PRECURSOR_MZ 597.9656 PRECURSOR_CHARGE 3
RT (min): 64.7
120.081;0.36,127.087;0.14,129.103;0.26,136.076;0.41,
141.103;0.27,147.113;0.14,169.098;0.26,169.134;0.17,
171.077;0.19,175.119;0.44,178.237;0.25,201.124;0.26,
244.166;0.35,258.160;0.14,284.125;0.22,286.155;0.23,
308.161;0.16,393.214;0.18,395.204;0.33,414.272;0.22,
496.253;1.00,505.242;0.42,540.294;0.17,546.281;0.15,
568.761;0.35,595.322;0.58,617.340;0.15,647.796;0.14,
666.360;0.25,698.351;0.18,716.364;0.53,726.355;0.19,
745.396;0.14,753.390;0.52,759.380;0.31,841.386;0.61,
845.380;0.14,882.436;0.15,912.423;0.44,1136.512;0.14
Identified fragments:
mz,ion
175.119,y1
845.380,y7
1136.512,y9
568.761,y9++
647.796,y11++
286.155,b2
258.160,a2
136.076,imm(Y)
Shortlist:
1. VWVISAPH(cam)ASEGYYR, 40%
2. something unlisted, 60%
Neutral mass: 1790.875 Da

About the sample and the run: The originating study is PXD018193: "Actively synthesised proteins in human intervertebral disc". The analysed material came from Homo sapiens. The sample: material: nucleus pulposus; treatment: ex vivo explant culture with heavy arginine and lysine in hypoxia (1% oxygen); time: 7 days; medium: arginine- and lysine-free alpha-MEM with 10% dialysed FBS, Arg6 and Lys4. Protease for the digest: trypsin. The spectra come from Orbitrap Fusion Lumos, and fragmentation was by HCD.